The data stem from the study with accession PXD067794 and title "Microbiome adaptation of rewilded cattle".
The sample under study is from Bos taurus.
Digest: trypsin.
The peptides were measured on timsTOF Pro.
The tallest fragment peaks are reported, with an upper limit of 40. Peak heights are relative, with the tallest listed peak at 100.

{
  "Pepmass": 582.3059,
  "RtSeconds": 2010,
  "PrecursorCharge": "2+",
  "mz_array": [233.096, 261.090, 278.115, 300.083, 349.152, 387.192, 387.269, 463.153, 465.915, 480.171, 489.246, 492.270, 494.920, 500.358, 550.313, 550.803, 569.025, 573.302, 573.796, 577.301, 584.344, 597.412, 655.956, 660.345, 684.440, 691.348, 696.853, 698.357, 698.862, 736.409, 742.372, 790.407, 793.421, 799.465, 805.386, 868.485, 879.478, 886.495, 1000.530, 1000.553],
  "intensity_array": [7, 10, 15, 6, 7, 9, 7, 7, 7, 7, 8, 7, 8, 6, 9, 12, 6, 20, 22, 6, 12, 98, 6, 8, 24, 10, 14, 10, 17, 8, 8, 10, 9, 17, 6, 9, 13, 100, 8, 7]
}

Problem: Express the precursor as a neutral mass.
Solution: The m/z less the proton mass (1.00728), all multiplied by 2, is 1162.597 Da.

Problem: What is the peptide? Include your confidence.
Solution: YNSDSPLVLR - confident, 99%

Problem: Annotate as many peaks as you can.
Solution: 886.495 y8; 597.412 y5; 684.440 y6; 573.796 precursor-NH3++; 573.302 precursor-H2O++; 799.465 y7; 278.115 b2; 261.090 b2-NH3; 868.485 y8-H2O; 480.171 b4; 1000.553 y9; 387.269 y3; 492.270 y9-NH3++; 463.153 b4-NH3; 500.358 y4

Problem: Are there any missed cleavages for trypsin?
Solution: No missed cleavages.